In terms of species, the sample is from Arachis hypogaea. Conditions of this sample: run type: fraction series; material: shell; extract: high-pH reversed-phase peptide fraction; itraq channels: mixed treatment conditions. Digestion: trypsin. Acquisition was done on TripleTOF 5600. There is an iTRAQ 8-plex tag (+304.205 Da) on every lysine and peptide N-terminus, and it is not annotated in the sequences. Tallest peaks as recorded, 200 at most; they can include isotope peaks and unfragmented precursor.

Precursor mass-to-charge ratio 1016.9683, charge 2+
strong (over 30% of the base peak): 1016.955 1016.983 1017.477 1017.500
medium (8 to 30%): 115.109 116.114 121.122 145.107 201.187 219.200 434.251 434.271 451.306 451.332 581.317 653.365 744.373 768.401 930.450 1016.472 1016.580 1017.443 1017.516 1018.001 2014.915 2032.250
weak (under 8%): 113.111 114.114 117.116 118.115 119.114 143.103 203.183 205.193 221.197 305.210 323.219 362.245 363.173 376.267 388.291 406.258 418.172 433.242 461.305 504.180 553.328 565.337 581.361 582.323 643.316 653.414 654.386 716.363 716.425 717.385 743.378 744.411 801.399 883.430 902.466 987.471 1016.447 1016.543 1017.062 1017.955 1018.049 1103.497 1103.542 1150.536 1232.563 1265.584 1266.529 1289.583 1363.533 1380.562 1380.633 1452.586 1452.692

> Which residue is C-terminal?
K, that is, lysine.

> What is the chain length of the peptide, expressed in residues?
12 residues.

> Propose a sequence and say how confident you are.
#1 EFYGEGYDDSDK 99%

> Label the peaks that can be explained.
653.37 is y3, 768.40 is y4, 883.43 is y5, 1103.50 is y7, 1232.56 is y8, 1289.58 is y9, 434.25 is b1, 581.32 is b2, 744.37 is b3, 801.40 is b4, 930.45 is b5, 987.47 is b6, 1150.54 is b7, 1265.58 is b8, 1380.56 is b9, 406.26 is a1, 553.33 is a2, 1016.98 is p^2, 305.21 is intact tag, 113.11 is reporter ion, 114.11 is reporter ion, 115.11 is reporter ion, 116.11 is reporter ion, 117.12 is reporter ion, 118.12 is reporter ion, 119.11 is reporter ion, 121.12 is reporter ion, 582.32 is b2+i, 1017.48 is p^2+i

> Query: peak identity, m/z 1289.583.
The ion y9 gives the peak at m/z 1289.583; it corresponds to the last 9 residues (GEGYDDSDK), charge 1+.

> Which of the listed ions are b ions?
b1, b2, b3, b4, b5, b6, b7, b8 and b9.